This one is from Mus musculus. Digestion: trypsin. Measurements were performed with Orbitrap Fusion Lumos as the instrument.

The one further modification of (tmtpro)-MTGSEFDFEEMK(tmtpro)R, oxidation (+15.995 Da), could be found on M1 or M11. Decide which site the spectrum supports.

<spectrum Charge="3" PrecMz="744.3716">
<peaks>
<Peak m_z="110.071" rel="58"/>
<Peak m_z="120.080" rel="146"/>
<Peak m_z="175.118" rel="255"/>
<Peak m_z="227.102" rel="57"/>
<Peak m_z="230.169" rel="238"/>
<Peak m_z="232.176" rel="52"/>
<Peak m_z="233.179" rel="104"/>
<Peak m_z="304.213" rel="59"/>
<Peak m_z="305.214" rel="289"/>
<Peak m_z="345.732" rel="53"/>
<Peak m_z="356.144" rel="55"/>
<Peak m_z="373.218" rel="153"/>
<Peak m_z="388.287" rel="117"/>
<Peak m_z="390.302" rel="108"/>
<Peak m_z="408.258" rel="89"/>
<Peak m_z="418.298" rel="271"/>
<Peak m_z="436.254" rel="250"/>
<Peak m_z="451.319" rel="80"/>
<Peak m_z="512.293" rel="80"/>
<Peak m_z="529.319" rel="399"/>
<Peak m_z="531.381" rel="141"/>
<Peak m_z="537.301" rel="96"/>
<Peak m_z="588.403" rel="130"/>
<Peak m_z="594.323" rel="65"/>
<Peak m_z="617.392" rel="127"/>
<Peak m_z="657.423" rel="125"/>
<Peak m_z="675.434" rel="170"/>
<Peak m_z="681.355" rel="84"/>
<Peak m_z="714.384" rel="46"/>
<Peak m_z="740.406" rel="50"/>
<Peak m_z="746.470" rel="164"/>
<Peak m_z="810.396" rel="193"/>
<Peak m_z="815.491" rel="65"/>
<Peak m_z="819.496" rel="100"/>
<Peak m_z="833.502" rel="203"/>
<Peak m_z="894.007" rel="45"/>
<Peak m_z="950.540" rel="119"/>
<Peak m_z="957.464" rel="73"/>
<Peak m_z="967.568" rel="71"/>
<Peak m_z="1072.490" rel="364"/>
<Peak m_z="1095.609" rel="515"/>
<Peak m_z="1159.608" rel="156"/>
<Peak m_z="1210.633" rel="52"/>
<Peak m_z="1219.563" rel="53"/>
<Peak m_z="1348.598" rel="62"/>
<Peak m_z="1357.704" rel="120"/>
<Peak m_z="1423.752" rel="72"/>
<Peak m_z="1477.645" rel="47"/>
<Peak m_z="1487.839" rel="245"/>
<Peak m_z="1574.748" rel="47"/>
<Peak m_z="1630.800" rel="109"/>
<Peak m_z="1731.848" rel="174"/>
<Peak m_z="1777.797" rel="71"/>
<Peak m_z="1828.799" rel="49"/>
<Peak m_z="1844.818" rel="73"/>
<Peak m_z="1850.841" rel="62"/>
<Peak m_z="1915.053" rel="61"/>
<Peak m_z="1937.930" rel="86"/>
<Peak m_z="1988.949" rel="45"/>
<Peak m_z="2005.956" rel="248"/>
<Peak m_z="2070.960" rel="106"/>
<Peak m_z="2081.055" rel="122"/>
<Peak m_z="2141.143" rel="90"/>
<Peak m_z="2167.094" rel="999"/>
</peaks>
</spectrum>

The answer is M11, corresponding to (tmtpro)-MTGSEFDFEEM(ox)K(tmtpro)R. Take b1 at 436.254, b5 at 810.396 and b7 at 1072.490: this evidence fits M11 and not M1.

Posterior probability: 99%
Fragment ions: {"120.080": "imm F", "175.118": "y1", "304.213": "y2++", "305.214": "cleaved tag", "408.258": "a1", "436.254": "b1", "537.301": "b2", "594.323": "b3", "681.355": "b4", "810.396": "b5", "819.496": "y4-CH4SO", "957.464": "b6", "1072.490": "b7", "1095.609": "y6-CH4SO", "1159.608": "y6", "1210.633": "y7-CH4SO", "1219.563": "b8", "1348.598": "b9", "1357.704": "y8-CH4SO", "1477.645": "b10", "1630.800": "y11-CH4SO", "1731.848": "y12-CH4SO"}